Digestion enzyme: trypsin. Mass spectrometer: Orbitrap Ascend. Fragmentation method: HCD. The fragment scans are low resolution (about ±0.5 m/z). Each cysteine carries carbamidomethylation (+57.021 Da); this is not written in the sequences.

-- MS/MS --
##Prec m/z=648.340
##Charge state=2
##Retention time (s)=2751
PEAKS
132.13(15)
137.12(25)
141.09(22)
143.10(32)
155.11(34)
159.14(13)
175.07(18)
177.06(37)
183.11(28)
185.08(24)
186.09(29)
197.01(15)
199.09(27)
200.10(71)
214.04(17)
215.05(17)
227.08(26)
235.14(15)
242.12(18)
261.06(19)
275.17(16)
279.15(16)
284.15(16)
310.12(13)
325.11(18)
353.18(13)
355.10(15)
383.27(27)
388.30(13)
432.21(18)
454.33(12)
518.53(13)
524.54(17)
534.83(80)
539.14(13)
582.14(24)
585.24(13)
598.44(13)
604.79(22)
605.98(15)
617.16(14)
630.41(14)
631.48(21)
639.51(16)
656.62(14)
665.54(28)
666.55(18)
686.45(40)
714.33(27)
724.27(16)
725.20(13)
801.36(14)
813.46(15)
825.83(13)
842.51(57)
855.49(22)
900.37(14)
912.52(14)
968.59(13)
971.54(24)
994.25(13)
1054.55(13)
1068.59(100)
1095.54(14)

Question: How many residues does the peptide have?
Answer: Residues: 12.

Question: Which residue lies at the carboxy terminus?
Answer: It is lysine (K).

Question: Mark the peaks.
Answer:
- y_10, 1068.59
- y_10++, 534.83
- a_2, 200.10
- y_8, 842.51
- y_6, 686.45
- y_1, 155.11
- y_1-H2O, 137.12
- y_9, 971.54
- b_3, 325.11
- parent-H2O++, 639.51
- b_4, 454.33

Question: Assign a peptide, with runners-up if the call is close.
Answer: NLPEGVAMEVTK(+8.01)
Probability: 0.99

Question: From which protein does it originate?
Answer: Small ribosomal subunit protein uS10m (MRPS10, P82664), residues 163 to 174.

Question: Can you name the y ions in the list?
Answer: y1, y6, y8, y9 and y10.

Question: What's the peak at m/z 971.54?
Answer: The signal at m/z 971.54 is annotated y_9: the last 9 residues (EGVAMEVTK), charge 1+.